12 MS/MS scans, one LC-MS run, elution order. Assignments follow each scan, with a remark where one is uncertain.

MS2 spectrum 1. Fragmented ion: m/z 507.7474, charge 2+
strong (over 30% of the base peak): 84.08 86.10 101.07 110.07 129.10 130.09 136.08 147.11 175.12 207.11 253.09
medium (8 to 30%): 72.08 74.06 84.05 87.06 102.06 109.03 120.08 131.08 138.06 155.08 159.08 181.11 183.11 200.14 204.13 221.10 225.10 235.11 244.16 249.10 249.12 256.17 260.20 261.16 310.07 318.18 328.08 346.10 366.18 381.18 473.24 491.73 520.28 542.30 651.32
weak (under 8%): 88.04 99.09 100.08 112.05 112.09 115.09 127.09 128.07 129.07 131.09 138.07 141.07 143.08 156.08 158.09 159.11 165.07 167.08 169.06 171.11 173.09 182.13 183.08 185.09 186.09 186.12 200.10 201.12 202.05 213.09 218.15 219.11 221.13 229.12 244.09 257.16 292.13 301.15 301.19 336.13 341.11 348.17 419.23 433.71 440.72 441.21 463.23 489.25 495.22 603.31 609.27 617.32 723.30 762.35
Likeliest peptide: AYQMTTNGK isolated at M+1 - 0.90
Modifications: none
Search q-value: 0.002
Organism: Caenorhabditis elegans
Neutral mass: 1013.480 Da (M+1 peak)
Residues the ladder does not order: A1-Y2
Fragment assignments:
147.11: y1
204.13: y2
318.18: y3
419.23: y4
520.28: y5
651.32: y6
235.11: b2
129.10: y1-H2O
130.09: y1-NH3
186.12: y2-H2O
301.15: y3-NH3
762.35: y7-NH3
381.18: y7-H2O²⁺
207.11: a2
74.06: T immonium
84.05: Q-NH3 immonium
84.08: K-NH3 immonium
87.06: N immonium
101.07: Q immonium
136.08: Y immonium

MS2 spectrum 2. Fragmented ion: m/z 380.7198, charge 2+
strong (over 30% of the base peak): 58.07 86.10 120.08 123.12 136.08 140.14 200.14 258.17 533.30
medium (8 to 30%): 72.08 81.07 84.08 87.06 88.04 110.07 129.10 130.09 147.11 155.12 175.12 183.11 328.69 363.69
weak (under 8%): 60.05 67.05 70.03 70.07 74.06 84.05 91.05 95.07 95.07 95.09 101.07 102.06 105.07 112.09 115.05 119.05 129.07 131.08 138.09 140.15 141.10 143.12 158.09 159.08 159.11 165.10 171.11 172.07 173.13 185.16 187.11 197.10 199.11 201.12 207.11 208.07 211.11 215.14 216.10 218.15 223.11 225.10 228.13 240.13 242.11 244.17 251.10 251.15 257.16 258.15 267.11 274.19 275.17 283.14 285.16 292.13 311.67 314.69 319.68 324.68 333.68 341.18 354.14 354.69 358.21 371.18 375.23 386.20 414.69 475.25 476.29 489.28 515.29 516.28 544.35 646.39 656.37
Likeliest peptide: NLGTTVR - 0.95
Modifications: none
Error: +1.5 ppm
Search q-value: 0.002
Neutral mass: 759.425 Da
Residues the ladder does not order: none
Fragment assignments:
175.12: y1
274.19: y2
375.23: y3
476.29: y4
533.30: y5
646.39: y6
228.13: b2
285.16: b3
386.20: b4
158.09: y1-NH3
358.21: y3-NH3
515.29: y5-H2O
516.28: y5-NH3
314.69: y6-H2O²⁺
211.11: b2-NH3
87.06: a1
200.14: a2
257.16: a3
72.08: V immonium
74.06: T immonium
86.10: L/I immonium
112.09: R-NH3 immonium

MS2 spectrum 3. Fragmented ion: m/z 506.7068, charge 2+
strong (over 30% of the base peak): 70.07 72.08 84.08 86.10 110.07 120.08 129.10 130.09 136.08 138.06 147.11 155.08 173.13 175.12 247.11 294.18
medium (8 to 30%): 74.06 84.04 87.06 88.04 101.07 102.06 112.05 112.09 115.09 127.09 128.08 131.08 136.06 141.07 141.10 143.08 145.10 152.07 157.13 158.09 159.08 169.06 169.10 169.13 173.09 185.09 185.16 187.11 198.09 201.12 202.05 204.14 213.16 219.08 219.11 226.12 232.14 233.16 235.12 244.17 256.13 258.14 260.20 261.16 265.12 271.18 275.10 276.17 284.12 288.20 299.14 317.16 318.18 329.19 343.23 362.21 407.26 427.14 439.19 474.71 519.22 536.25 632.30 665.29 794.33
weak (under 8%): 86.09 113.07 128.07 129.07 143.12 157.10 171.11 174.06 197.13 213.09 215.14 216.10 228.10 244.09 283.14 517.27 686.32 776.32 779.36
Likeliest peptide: AM[Oxidation]EEW[Dioxidation]NGK - 0.40
Neutral mass: 1011.399 Da
Fragment assignments:
147.11: y1
204.14: y2
318.18: y3
536.25: y4
665.29: y5
794.33: y6
219.08: b2
129.10: y1-H2O
130.09: y1-NH3
187.11: y2-NH3
519.22: y4-NH3
776.32: y6-H2O
155.08: b2-CH4SO
284.12: b3-CH4SO
474.71: precursor-CH4SO²⁺
84.04: E-H2O immonium
84.08: K-NH3 immonium
87.06: N immonium
102.06: E immonium

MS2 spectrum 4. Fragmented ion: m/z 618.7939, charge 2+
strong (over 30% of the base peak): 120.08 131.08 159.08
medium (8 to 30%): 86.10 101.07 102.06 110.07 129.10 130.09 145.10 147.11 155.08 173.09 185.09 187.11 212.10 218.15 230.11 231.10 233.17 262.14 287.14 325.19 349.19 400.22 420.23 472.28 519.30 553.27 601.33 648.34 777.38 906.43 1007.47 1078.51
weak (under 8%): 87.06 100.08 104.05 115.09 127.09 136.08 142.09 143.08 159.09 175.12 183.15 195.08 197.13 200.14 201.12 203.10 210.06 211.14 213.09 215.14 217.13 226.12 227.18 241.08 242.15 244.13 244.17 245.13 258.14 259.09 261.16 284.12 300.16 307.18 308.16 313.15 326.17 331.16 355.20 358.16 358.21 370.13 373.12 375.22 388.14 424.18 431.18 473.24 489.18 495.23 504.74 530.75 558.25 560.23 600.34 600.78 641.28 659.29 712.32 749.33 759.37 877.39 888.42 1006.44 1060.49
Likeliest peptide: SAATEEEVAMAK - 0.99
Modifications: none
Error: +2.3 ppm
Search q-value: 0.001
Organism: Caenorhabditis elegans
Neutral mass: 1235.573 Da
Residues the ladder does not order: S1-A2
Fragment assignments:
147.11: y1
218.15: y2
349.19: y3
420.23: y4
519.30: y5
648.34: y6
777.38: y7
906.43: y8
1007.47: y9
1078.51: y10
159.08: b2
230.11: b3
331.16: b4
129.10: y1-H2O
130.09: y1-NH3
200.14: y2-H2O
201.12: y2-NH3
759.37: y7-H2O
888.42: y8-H2O
495.23: y9-H2O²⁺
530.75: y10-H2O²⁺
212.10: b3-H2O
313.15: b4-H2O
131.08: a2
115.09: int AA-CO
143.08: int AA
145.10: int AT-CO
155.08: int AT-H2O
173.09: int AT
203.10: int TE-CO
213.09: int TE-H2O
226.12: int AAT-H2O
231.10: int TE
241.08: int EE-H2O
244.13: int AAT
259.09: int EE
300.16: int EVA
358.16: int EEV
370.13: int EEE-H2O
388.14: int EEE
489.18: int TEEE
102.06: E immonium
104.05: M immonium

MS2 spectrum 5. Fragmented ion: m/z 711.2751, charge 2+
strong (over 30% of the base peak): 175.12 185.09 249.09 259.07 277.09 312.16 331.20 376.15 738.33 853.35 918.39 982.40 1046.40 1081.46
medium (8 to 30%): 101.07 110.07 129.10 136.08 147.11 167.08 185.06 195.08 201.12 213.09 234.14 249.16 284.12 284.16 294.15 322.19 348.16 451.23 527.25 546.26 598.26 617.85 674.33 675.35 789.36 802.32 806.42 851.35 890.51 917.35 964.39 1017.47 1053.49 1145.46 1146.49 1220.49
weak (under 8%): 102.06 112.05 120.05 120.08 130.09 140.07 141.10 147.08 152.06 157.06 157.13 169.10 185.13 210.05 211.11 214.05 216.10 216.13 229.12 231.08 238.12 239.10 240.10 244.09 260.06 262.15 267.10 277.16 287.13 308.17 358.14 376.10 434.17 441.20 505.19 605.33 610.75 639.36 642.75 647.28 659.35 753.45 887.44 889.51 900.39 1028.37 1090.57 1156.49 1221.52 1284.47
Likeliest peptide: M[Oxidation]EVEDGM[Dioxidation]MEFR - 0.45; alternatively M[Oxidation]EVEDGMM[Dioxidation]EFR - 0.45
The fragments leave the site open.
Organism: Caenorhabditis elegans
Neutral mass: 1420.536 Da
Fragment assignments under the best match:
175.12: y1
322.19: y2
451.23: y3
802.32: y6
917.35: y7
1046.40: y8
1145.46: y9
277.09: b2
376.15: b3
505.19: b4
1028.37: y8-H2O
213.09: b2-CH4SO
259.07: b2-H2O
312.16: b3-CH4SO
358.14: b3-H2O
441.20: b4-CH4SO
120.05: a1
249.09: a2
348.16: a3
102.06: E immonium
120.08: F immonium

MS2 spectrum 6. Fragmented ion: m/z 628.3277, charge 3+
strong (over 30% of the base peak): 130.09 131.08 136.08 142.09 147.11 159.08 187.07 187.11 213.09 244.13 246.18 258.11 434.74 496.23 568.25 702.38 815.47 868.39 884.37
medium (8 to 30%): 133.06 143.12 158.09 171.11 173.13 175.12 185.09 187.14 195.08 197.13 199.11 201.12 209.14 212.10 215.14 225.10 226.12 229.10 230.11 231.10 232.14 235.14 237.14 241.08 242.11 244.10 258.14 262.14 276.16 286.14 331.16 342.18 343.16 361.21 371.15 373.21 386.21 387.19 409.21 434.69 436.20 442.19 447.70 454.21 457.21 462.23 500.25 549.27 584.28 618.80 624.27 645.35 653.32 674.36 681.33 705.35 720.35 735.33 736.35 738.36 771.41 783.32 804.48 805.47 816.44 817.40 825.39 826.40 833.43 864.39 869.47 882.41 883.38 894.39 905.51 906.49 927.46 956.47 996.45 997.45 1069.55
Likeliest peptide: SAASHNIGSGK[Carboxymethyl]LGGNLDVK - 0.75
Neutral mass: 1881.961 Da
Fragment assignments:
147.11: y1
246.18: y2
361.21: y3
645.35: y6
702.38: y7
815.47: y8
159.08: b2
230.11: b3
454.21: b5
568.25: b6
681.33: b7
738.36: b8
825.39: b9
882.41: b10
705.35: b15²⁺
130.09: y1-NH3
212.10: b3-H2O
436.20: b5-H2O
720.35: b8-H2O
864.39: b10-H2O
131.08: a2
258.14: int IGS
331.16: int SGK[Carboxymethyl]
342.18: int LGGN
343.16: int NLD

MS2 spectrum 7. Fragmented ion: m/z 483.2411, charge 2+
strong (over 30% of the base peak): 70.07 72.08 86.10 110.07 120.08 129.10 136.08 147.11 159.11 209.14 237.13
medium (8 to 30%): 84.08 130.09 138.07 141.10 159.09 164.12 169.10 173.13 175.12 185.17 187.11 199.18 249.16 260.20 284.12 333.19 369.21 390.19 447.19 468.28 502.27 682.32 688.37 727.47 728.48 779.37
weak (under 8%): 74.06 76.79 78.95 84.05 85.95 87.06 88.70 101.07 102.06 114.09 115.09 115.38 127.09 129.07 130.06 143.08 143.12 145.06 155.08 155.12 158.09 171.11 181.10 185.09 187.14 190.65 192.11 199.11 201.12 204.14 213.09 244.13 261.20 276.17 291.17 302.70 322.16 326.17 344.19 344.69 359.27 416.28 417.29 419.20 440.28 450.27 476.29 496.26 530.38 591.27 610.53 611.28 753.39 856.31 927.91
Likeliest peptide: SVPADYWK - 0.99
Modifications: none
Error: +2.3 ppm
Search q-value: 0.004
Organism: Caenorhabditis elegans
Neutral mass: 964.468 Da
Residues the ladder does not order: S1-V2
Fragment assignments:
147.11: y1
333.19: y2
496.26: y3
611.28: y4
682.32: y5
779.37: y6
390.19: y6²⁺
187.11: b2
129.10: y1-H2O
130.09: y1-NH3
169.10: b2-H2O
159.11: a2
284.12: int PAD
447.19: int PADY
70.07: P immonium
72.08: V immonium
84.08: K-NH3 immonium
136.08: Y immonium
159.09: W immonium

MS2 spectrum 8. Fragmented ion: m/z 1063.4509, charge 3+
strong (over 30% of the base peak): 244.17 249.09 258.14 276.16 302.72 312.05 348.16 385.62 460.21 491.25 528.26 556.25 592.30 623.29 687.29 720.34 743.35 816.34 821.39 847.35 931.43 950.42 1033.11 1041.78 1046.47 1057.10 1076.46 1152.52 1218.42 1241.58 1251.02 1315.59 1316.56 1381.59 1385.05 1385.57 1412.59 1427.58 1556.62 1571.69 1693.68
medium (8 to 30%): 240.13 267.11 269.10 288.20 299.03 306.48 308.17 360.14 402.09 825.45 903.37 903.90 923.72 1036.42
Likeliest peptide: M[Oxidation]TVAHMWYDETIHEC[Carbamidomethyl]DTTETQTSQEK isolated at M+1 - 0.99
Modifications: oxidation on M1 and carbamidomethylation on C15
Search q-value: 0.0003
Organism: Caenorhabditis elegans
Neutral mass: 3187.331 Da (M+1 peak)
Residues the ladder does not order: M1-T2, A4-H5, W7-Y8, D9-T11, C15-D16, T17-E19, S23-Q24, E25-K26
Fragment assignments:
276.16: y2
491.25: y4
592.30: y5
720.34: y6
821.39: y7
1152.52: y10
1427.58: y12
1556.62: y13
1693.68: y14
847.35: y14²⁺
903.90: y15²⁺
1076.46: y18²⁺
1251.02: y20²⁺
1316.56: y21²⁺
249.09: b2
348.16: b3
556.25: b5
687.29: b6
1036.42: b8
816.34: b13²⁺
258.14: y2-H2O
623.29: b6-CH4SO
1041.78: precursor-CH4SO³⁺
1057.10: precursor-H2O³⁺
267.11: int HE
269.10: int HM
308.17: int VAH

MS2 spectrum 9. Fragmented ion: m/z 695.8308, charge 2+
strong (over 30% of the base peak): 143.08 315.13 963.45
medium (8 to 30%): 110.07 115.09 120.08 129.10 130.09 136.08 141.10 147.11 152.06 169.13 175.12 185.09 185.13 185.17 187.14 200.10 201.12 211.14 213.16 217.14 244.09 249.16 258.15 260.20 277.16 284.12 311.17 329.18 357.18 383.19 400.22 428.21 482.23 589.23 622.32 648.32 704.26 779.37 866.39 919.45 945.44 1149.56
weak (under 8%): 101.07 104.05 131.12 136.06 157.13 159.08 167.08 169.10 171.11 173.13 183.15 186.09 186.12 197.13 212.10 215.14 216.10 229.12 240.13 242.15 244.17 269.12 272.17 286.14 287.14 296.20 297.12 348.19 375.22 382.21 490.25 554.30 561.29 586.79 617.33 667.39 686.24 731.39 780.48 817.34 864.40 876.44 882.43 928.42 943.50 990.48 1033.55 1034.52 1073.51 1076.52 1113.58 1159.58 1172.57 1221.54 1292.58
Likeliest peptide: AAGDIPSMSADDLK - 0.99
Modifications: none
Error: +1.8 ppm
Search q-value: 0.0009
Neutral mass: 1389.647 Da
Residues the ladder does not order: none
Fragment assignments:
147.11: y1
260.20: y2
375.22: y3
490.25: y4
561.29: y5
648.32: y6
779.37: y7
866.39: y8
963.45: y9
482.23: y9²⁺
1076.52: y10
143.08: b2
200.10: b3
315.13: b4
428.21: b5
129.10: y1-H2O
130.09: y1-NH3
945.44: y9-H2O
297.12: b4-H2O
115.09: a2
287.14: a4
400.22: a5
244.09: int AGD
286.14: int GDI
357.18: int AGDI
383.19: int GDIP
589.23: int PSMSAD
104.05: M immonium

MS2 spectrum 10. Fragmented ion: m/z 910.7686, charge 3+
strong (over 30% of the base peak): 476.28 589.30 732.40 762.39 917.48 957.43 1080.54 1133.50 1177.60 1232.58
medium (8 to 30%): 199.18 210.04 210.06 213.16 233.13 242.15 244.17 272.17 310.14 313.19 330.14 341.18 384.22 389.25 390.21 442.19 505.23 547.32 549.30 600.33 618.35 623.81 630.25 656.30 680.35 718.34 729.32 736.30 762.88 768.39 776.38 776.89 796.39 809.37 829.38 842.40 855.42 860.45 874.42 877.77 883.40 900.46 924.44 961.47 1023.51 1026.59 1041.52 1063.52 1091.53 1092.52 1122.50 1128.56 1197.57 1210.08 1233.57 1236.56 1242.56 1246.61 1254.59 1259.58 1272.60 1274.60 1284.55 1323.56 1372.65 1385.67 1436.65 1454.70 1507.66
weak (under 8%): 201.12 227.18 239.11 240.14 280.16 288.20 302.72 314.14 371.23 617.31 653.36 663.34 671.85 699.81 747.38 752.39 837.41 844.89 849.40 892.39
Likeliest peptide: GGDRDEVIDPTENVVGDSGVEETSPR isolated at M+1 - 0.90
Modifications: none
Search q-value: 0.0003
Organism: Caenorhabditis elegans
Neutral mass: 2729.284 Da (M+1 peak)
Residues the ladder does not order: G1-E6, P10-E12, G16-D17, G19-V20, E22-S24, P25-R26
Fragment assignments:
272.17: y2
589.30: y5
718.34: y6
874.42: y8
961.47: y9
1133.50: y11
1232.58: y12
630.25: b6
729.32: b7
842.40: b8
957.43: b9
1284.55: b12
699.81: b13²⁺
829.38: y16-H2O²⁺

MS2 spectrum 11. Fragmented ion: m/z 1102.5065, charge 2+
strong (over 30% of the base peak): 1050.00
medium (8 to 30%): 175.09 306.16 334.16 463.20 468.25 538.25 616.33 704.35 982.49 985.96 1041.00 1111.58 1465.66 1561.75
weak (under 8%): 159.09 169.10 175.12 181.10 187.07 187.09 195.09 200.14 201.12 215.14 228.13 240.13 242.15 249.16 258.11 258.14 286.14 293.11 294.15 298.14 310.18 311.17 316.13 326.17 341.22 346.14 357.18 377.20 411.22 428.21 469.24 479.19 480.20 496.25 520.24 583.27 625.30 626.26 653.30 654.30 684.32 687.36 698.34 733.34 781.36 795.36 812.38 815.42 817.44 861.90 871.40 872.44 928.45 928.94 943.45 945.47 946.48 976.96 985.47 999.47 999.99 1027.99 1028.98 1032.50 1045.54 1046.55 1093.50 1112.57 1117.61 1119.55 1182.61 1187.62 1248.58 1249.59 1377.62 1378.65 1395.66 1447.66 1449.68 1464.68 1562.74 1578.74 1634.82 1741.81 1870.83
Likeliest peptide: FWEYISEEHGLQTDGTYK isolated at M+1 - 0.99
Modifications: none
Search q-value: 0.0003
Organism: Caenorhabditis elegans
Neutral mass: 2202.998 Da (M+1 peak)
Residues the ladder does not order: F1-W2, G10-L11, Y17-K18
Fragment assignments:
310.18: y2
411.22: y3
468.25: y4
583.27: y5
684.32: y6
812.38: y7
982.49: y9
1119.55: y10
1248.58: y11
1377.62: y12
1464.68: y13
334.16: b2
463.20: b3
626.26: b4
795.36: y7-NH3
1447.66: y13-NH3
861.90: y15-H2O²⁺
306.16: a2
1093.50: precursor-NH3²⁺
479.19: int WEY
159.09: W immonium
1249.59: y11 isotope

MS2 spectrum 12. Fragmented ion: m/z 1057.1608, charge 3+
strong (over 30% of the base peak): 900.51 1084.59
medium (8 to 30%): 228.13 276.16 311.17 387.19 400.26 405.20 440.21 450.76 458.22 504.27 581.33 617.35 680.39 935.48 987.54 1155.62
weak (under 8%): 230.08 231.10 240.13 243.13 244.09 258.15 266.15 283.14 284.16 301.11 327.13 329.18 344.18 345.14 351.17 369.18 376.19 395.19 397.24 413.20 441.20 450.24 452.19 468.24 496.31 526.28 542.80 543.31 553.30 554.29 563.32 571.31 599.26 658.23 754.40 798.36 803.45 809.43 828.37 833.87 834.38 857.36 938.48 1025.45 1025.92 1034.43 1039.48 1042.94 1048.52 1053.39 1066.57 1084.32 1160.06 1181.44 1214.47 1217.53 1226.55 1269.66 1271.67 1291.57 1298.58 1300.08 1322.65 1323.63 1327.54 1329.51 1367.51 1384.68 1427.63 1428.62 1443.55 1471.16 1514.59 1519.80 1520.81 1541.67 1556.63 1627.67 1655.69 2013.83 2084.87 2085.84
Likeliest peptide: LNTELFDAQHEENNEDNAPSPSVIVEEK isolated at M+1 - 0.98
Modifications: none
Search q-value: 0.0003
Organism: Caenorhabditis elegans
Neutral mass: 3168.461 Da (M+1 peak)
Residues the ladder does not order: L1-N2, F6-E11, S22-V23, E27-K28
Fragment assignments:
276.16: y2
405.20: y3
504.27: y4
617.35: y5
803.45: y7
900.51: y8
450.76: y8²⁺
987.54: y9
1084.59: y10
542.80: y10²⁺
1155.62: y11
1269.66: y12
1384.68: y13
1471.16: y26²⁺
228.13: b2
329.18: b3
458.22: b4
571.31: b5
1298.58: b11
1427.63: b12
1541.67: b13
828.37: b14²⁺
2013.83: b17
2084.87: b18
1042.94: b18²⁺
258.15: y2-H2O
387.19: y3-H2O
1066.57: y10-H2O
1217.53: y22-NH3²⁺
311.17: b3-H2O
440.21: b4-H2O
441.20: b4-NH3
553.30: b5-H2O
554.29: b5-NH3
1034.43: b18-NH3²⁺
543.31: a5
230.08: int DN
231.10: int TE
243.13: int EL
244.09: int EN
266.15: int PSV-H2O
283.14: int NAP
284.16: int PSV
301.11: int DNA
327.13: int NTE-H2O
344.18: int TEL
345.14: int NTE
369.18: int PSPS
376.19: int LFD
397.24: int PSVI
452.19: int DAQH
468.24: int PSPSV
496.31: int PSVIV
581.33: int PSPSVI

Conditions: Organisms in this study: Caenorhabditis elegans and Homo sapiens. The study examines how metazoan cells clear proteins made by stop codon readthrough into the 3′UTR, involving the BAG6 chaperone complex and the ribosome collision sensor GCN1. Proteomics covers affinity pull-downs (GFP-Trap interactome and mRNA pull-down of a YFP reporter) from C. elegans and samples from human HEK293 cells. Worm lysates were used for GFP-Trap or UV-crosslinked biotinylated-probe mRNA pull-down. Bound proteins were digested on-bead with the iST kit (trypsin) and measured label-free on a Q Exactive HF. Proteins were digested with trypsin. Spectra from Q Exactive HF, fragmentation method HCD.